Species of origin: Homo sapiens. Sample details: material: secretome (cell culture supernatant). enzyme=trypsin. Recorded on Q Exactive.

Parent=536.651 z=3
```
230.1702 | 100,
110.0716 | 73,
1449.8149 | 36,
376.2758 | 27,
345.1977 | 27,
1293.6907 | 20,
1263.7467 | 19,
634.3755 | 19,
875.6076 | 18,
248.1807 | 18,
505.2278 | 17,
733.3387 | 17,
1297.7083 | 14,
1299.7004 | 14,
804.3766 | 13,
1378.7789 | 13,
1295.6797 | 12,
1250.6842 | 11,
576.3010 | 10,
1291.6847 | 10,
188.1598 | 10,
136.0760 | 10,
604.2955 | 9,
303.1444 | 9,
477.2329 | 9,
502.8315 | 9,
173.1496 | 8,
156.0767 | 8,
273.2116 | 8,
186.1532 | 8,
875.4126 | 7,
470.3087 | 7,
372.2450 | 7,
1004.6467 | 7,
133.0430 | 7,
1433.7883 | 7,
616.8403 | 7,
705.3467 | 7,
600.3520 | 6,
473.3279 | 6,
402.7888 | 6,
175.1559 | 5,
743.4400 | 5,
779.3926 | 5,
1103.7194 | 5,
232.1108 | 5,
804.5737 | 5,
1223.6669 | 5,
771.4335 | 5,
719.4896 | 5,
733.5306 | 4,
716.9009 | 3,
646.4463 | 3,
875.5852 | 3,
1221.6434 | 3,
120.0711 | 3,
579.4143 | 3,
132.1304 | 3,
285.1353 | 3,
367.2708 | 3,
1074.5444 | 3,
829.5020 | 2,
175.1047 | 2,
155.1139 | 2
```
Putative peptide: [TMT6plex]-DC[Carbamidomethyl]VEAAK[TMT6plex]K[TMT6plex]
Chance of being right: 0.99
Modified residues: a TMT 6/10/11-plex tag on the N-terminus, carbamidomethylation on C2, a TMT 6/10/11-plex tag on K7 and a TMT 6/10/11-plex tag on K8
Molecular formula: C61[13C]12H125N14[15N]3O20S
Backbone bonds with an ion: 7 of 7
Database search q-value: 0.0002
Protein's organism: Homo sapiens
Order taken from the database: none
Fragment annotation:
cleaved tag	230.1702
y1	376.2758
b1	345.1977
y7	1263.7467
y4	875.6076
b2	505.2278
b4	733.3387
b5	804.3766
a3	576.3010
b3	604.2955
a2	477.2329
y5++	502.8315
b6	875.4126
y5	1004.6467
imm(C(cam))	133.0430
b7++	616.8403
a4	705.3467
y3++	402.7888
y6	1103.7194
y3	804.5737
y2	733.5306
y2++	367.2708